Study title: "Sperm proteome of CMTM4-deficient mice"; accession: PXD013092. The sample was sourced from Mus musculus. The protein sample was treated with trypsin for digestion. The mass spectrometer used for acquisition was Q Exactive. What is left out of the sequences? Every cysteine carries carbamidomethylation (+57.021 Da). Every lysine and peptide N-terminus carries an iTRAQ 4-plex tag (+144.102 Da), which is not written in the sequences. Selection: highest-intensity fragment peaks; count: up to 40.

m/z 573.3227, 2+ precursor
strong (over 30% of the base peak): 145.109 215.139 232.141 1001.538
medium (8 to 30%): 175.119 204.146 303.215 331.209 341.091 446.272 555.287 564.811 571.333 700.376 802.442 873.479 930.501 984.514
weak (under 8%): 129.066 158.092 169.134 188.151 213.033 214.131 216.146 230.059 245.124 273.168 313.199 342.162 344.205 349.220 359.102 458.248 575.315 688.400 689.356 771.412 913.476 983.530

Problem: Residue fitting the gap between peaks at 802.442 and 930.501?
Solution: The separation is 128.059, consistent with glutamine (Q) at residue mass 128.059.

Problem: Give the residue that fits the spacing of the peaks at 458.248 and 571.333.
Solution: For a gap of 113.085, the match is leucine or isoleucine (L/I), with residue mass 113.084.

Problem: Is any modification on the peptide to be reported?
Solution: No reportable modification.

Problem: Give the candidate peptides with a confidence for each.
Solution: AQNLEAISR
How sure: confident

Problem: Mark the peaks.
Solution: [(145.109, "intact tag"), (158.092, "y1-17"), (175.119, "y1"), (188.151, "a1"), (216.146, "b1"), (245.124, "y2-17"), (344.205, "b2"), (446.272, "y4"), (458.248, "b3"), (564.811, "prec-17^2"), (571.333, "b4"), (575.315, "y5"), (688.400, "y6"), (700.376, "b5"), (771.412, "b6"), (802.442, "y7"), (913.476, "y8-17"), (930.501, "y8")]

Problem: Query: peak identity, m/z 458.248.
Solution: The m/z 458.248 peak is b3, meaning the first 3 residues (AQN), charge 1+.

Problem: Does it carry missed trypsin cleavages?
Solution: Zero.